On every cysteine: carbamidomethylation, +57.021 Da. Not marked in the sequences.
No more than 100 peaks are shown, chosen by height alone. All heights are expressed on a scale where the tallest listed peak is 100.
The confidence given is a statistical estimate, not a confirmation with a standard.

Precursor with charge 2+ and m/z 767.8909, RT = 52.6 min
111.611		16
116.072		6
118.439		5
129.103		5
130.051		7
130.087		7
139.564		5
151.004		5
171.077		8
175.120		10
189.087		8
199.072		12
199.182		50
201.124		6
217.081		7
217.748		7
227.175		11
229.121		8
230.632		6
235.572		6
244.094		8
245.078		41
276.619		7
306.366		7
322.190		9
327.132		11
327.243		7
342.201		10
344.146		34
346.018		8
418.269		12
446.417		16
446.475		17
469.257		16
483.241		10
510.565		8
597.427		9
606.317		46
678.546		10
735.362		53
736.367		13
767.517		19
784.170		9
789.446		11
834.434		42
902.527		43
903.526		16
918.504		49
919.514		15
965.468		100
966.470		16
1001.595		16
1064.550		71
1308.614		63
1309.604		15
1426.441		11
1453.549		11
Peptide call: LLN(deam)EVMVEHFFR
P(correct): 99%
Modifications: deamidation on N3 | Precursor error: +1.5 ppm | Share of listed intensity explained: 58% | Protein match: E3 ubiquitin-protein transferase RMND5A (RMND5A, Q9H871) | Precursor neutral mass: 1533.767 Da | Order not shown by the fragments: none
Fragment assignments: 175.12: y1, 322.19: y2, 469.26: y3, 606.32: y4, 735.36: y5, 834.43: y6, 965.47: y7, 483.24: y7(2+), 1064.55: y8, 1308.61: y10, 227.18: b2, 342.20: b3, 199.18: a2, 201.12: internal LN(deam)-CO, 217.08: internal N(deam)E-CO, 229.12: internal LN(deam), 245.08: internal N(deam)E, 344.15: internal N(deam)EV, 736.37: y5 M+1, 966.47: y7 M+1

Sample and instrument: Source species: Homo sapiens. Peptides were produced with trypsin as the protease. The fragmentation method was HCD.